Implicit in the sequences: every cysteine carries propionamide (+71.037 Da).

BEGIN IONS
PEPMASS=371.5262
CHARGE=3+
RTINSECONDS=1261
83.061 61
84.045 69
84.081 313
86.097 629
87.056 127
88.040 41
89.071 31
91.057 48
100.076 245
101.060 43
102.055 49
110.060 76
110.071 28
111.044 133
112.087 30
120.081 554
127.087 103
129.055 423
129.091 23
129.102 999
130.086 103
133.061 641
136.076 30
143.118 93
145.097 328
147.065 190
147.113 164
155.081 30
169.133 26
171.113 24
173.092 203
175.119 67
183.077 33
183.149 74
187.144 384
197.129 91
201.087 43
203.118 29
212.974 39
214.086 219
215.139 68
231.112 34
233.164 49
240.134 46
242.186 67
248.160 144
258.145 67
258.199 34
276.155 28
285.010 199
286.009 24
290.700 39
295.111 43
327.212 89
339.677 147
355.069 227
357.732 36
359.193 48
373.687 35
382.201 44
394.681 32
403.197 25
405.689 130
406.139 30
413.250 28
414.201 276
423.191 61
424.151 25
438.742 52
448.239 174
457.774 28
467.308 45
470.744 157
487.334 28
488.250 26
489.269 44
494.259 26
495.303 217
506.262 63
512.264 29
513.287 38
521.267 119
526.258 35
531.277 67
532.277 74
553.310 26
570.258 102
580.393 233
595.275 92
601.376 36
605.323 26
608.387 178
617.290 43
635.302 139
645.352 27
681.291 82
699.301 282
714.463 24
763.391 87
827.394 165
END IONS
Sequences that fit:
- ATLKEFM(+15.99)EK | very high, 99%
Theoretical neutral mass: 1111.5583 Da; Explained intensity: 46%; Bonds covered: 8 of 8; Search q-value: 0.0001; Protein: Serine hydroxymethyltransferase, cytosolic (SHMT1, Q5E9P9)
Assigned peaks:
  84.045 imm(E-H2O)
  84.081 imm(K-NH3)
  86.097 imm(L/I)
  102.055 imm(E)
  120.081 imm(F)
  129.102 y1-H2O
  130.086 y1-NH3
  145.097 a2
  147.113 y1
  155.081 b2-H2O
  173.092 b2
  258.145 y2-H2O
  276.155 y2
  359.193 y3-CH4SO
  382.201 y6-CH4SO++
  405.689 y6-NH3++
  414.201 y6++
  423.191 y3
  424.151 int(EFM(+15.99))
  438.742 y7-CH4SO++
  470.744 y7++
  489.269 y8-CH4SO++
  506.262 y4-CH4SO
  512.264 y8-H2O++
  521.267 y8++
  570.258 y4
  635.302 y5-CH4SO
  681.291 y5-H2O
  699.301 y5
  827.394 y6

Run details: This one is from Bos taurus. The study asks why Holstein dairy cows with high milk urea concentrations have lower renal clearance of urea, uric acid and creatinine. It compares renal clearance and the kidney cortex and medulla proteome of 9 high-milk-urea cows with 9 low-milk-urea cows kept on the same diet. Digest: trypsin. The peptides were measured on Q Exactive HF.